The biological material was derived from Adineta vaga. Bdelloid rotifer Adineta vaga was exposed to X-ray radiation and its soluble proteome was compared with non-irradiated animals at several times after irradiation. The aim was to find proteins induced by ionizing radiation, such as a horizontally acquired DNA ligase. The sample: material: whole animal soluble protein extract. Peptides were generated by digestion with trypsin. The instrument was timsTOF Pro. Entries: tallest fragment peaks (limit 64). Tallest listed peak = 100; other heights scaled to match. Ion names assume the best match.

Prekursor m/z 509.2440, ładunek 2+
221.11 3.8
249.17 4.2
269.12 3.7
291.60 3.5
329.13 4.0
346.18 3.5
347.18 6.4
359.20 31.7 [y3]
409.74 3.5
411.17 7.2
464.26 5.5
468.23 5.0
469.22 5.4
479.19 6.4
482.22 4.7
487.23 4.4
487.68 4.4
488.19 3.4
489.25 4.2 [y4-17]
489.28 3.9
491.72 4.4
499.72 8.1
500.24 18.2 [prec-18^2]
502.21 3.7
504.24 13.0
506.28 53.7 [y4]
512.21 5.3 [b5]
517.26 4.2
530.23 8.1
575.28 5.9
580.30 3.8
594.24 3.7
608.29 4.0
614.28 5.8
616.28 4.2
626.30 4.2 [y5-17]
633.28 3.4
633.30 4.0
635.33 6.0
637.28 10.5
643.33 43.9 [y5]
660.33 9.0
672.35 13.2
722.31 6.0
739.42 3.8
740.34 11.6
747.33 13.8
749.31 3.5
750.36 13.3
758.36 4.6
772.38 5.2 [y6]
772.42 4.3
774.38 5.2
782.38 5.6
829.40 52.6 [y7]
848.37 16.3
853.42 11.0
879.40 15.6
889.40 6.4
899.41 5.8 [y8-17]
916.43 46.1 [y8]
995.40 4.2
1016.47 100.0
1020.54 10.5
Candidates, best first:
- TSGEHFPSR (confidence 0.99)
Modified residues: none | Precursor mass error: +5.8 ppm | Explained intensity: 38% | Bonds covered: 6 of 8 | Order taken from the database: P7-R9